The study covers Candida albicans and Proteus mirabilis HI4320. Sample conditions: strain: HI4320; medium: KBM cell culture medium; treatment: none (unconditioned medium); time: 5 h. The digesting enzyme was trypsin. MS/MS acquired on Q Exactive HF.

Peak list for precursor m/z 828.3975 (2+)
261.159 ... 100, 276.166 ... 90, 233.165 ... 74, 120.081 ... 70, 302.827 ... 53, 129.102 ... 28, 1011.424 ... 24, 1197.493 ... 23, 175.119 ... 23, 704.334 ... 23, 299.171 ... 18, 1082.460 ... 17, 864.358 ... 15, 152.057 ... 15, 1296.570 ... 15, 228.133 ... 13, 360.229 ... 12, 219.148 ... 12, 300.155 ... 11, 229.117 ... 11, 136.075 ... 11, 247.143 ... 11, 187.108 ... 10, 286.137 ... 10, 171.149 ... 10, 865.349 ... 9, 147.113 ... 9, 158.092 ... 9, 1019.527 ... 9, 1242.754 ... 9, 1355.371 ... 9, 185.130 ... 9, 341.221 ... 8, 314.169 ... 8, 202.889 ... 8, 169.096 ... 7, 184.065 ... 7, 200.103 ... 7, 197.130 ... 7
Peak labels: 175.119 (y1 +R) | 276.166 (y2 +T) | 704.334 (y7) | 864.358 (y8 +C[+57.0215]) | 1011.424 (y9 +F) | 1082.460 (y10 +A) | 1197.493 (y11 +D) | 1296.570 (y12 +V) | 261.159 (b2 +LF) | 360.229 (b3 +V) | 158.092 (y1-NH3) | 233.165 (a2) | 219.148 (internal FV-CO) | 247.143 (internal FV) | 286.137 (internal VDA) | 314.169 (internal VVD) | 120.081 (immonium F)
Best candidate: LFVVDAFC[+57.0215]GANADTR
Probability: 99%
Other candidates: nothing close
PTMs: carbamidomethylation on C8
Precursor mass error: +1.9 ppm
Backbone bonds with an ion: 9 of 14
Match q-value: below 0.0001
Source protein: Phosphoenolpyruvate carboxykinase (ATP) (pckA, B4F025)
Protein's organism: Proteus mirabilis
Residues the ladder does not order: L1-F2, G9-D13